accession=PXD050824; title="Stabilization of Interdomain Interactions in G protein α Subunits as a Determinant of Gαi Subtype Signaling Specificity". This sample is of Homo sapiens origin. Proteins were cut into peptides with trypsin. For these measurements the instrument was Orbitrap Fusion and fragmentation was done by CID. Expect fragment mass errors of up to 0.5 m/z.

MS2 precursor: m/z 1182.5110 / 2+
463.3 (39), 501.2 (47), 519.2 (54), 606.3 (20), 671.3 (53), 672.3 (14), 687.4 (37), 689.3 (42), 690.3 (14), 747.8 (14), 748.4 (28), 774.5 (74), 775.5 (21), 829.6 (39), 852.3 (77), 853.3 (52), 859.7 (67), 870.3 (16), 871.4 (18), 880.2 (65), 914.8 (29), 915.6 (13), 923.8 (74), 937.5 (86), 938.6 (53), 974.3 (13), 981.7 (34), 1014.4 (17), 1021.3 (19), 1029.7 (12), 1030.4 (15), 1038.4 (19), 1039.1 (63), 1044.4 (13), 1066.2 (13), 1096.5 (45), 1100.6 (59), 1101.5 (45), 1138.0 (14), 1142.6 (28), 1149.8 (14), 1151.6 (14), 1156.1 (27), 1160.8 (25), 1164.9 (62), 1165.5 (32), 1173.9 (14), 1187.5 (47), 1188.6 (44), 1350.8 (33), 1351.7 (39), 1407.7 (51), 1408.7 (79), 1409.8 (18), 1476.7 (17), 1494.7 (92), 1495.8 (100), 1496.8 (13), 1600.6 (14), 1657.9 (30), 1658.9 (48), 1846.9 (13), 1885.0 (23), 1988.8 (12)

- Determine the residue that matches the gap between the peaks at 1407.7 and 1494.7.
  Spacing 87.0 -> serine (S), residue mass 87.0.

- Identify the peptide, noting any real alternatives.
  [Acetyl]-MDTESTYSGYSYYSSHSK[TMT6plex]
Estimated confidence: almost certain
Next best: none

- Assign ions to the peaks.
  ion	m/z
y2	463.3
y4	687.4
y5	774.5
y6	937.5
y7	1100.6
y8	1187.5
y9	1350.8
y10	1407.7
y11	1494.7
y11++	747.8
y12	1657.9
y12++	829.6
y13++	880.2
y16++	1038.4
b4	519.2
b5	606.3
b7	870.3
b9	1014.4
b17	1988.8
y11-H2O	1476.7
y16-H2O++	1029.7
b4-H2O	501.2
b6-H2O	689.3
b7-H2O	852.3
parent-H2O++	1173.9
b6-H2O isotope	690.3
y5 isotope	775.5
b7-H2O isotope	853.3
y6 isotope	938.6
y7 isotope	1101.5
y8 isotope	1188.6
y11 isotope	1495.8